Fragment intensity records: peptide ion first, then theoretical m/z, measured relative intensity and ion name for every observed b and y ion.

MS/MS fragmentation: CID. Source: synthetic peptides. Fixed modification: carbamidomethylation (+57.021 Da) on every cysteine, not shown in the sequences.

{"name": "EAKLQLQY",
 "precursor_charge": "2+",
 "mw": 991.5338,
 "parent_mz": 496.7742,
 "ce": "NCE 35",
 "peaks": [[182.08, 100, "y_1"], [201.09, 2, "b_2"], [285.67, 1, "b_5 2+"], [310.14, 38, "y_2"], [329.18, 3, "b_3"], [342.21, 1, "b_6 2+"], [406.24, 40, "b_7 2+"], [423.22, 43, "y_3"], [432.25, 1, "y_7 2+"], [442.27, 3, "b_4"], [551.28, 8, "y_4"], [570.32, 12, "b_5"], [664.37, 11, "y_5"], [683.41, 15, "b_6"], [792.46, 9, "y_6"], [811.47, 42, "b_7"], [863.50, 1, "y_7"]]}

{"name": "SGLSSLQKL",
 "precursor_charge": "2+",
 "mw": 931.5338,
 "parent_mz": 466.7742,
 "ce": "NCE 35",
 "peaks": [[132.10, 1, "y_1"], [145.06, 2, "b_2"], [251.17, 1, "y_4 2+"], [258.14, 25, "b_3"], [260.20, 40, "y_2"], [338.21, 1, "y_6 2+"], [345.18, 16, "b_4"], [388.26, 16, "y_3"], [394.75, 32, "y_7 2+"], [401.23, 30, "b_8 2+"], [423.26, 3, "y_8 2+"], [432.21, 6, "b_5"], [501.34, 16, "y_4"], [545.29, 13, "b_6"], [588.37, 39, "y_5"], [673.35, 41, "b_7"], [675.40, 100, "y_6"], [788.49, 10, "y_7"], [801.45, 41, "b_8"], [845.51, 2, "y_8"]]}

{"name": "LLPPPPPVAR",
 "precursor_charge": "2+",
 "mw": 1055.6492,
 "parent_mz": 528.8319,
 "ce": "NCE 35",
 "peaks": [[175.12, 1, "y_1"], [227.18, 1, "b_2"], [246.16, 1, "y_2"], [270.17, 1, "y_5 2+"], [318.70, 1, "y_6 2+"], [324.23, 1, "b_3"], [345.22, 1, "y_3"], [367.22, 1, "y_7 2+"], [415.75, 100, "y_8 2+"], [421.28, 1, "b_4"], [442.28, 1, "y_4"], [472.29, 1, "y_9 2+"], [518.33, 1, "b_5"], [539.33, 1, "y_5"], [615.39, 1, "b_6"], [636.38, 1, "y_6"], [712.44, 1, "b_7"], [733.44, 1, "y_7"], [811.51, 1, "b_8"], [830.49, 1, "y_8"], [882.54, 1, "b_9"], [943.57, 1, "y_9"]]}

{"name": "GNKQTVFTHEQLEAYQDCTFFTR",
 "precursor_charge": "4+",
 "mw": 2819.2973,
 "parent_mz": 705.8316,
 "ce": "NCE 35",
 "peaks": [[276.17, 8, "y_2"], [285.66, 1, "y_4 2+"], [300.17, 1, "b_3"], [381.52, 1, "b_10 3+"], [388.21, 1, "b_7 2+"], [416.19, 8, "y_6 2+"], [423.24, 28, "y_3"], [424.21, 9, "b_11 3+"], [428.23, 2, "b_4"], [473.71, 5, "y_7 2+"], [504.92, 3, "b_13 3+"], [507.26, 1, "b_9 2+"], [528.60, 9, "b_14 3+"], [529.27, 7, "b_5"], [537.74, 18, "y_8 2+"], [570.30, 29, "y_4"], [582.95, 21, "b_15 3+"], [619.27, 12, "y_9 2+"], [628.34, 5, "b_6"], [635.81, 4, "b_11 2+"], [648.96, 9, "y_15 3+"], [654.79, 3, "y_10 2+"], [663.98, 24, "b_17 3+"], [671.35, 29, "y_5"], [692.35, 26, "b_12 2+"], [731.66, 4, "y_17 3+"], [751.01, 12, "b_19 3+"], [756.88, 36, "b_13 2+"], [775.41, 3, "b_7"], [775.85, 2, "y_12 2+"], [792.39, 100, "b_14 2+"], [798.37, 4, "y_19 3+"], [800.03, 20, "b_20 3+"], [831.38, 18, "y_6"], [839.88, 4, "y_13 2+"], [873.93, 50, "b_15 2+"], [882.74, 15, "b_22 3+"], [883.75, 8, "y_21 3+"], [904.40, 2, "y_14 2+"], [937.96, 33, "b_16 2+"], [946.41, 41, "y_7"], [972.93, 2, "y_15 2+"], [995.47, 12, "b_17 2+"], [1013.52, 1, "b_9"], [1074.47, 8, "y_8"], [1075.48, 9, "b_18 2+"], [1126.01, 3, "b_19 2+"], [1146.52, 1, "y_18 2+"], [1237.53, 1, "y_9"], [1383.70, 1, "b_12"]]}